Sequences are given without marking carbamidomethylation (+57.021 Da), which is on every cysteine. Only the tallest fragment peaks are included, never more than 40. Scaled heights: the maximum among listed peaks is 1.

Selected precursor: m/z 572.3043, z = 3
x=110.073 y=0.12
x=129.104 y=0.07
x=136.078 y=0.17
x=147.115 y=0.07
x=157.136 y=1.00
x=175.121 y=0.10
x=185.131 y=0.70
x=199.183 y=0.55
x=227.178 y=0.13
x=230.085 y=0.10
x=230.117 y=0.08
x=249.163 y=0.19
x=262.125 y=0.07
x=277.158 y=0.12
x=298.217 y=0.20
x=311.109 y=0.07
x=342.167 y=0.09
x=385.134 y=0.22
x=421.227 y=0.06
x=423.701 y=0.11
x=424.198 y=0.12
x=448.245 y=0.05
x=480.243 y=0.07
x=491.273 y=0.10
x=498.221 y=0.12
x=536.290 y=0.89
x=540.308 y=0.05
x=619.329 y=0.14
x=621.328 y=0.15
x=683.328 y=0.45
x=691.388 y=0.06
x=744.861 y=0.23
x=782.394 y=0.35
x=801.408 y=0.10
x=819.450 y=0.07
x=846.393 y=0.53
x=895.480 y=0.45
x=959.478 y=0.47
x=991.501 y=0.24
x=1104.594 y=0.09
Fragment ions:
- imm H, 110.073
- y1-H2O+, 129.104
- y1+, 147.115
- a2+, 199.183
- b2+, 227.178
- internal SCH, 385.134
- y4+, 491.273
- internal ISCH, 498.221
- y12++, 621.328
- y6+, 691.388
- y14++, 744.861
- y15++, 801.408
- y8+, 819.450
- y10+, 991.501
- y11+, 1104.594
Match: IISCHIGN[Deamidated]GASICAIK (leaning, 80%)

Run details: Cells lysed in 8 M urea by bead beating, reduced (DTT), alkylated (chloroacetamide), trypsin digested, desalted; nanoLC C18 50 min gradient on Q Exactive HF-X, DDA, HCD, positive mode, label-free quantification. Sample details: material: bacterial cells; medium: meat simulation medium; time: exponential growth phase. Protease used: trypsin. MS instrument: Q Exactive HF-X | fragmentation: HCD.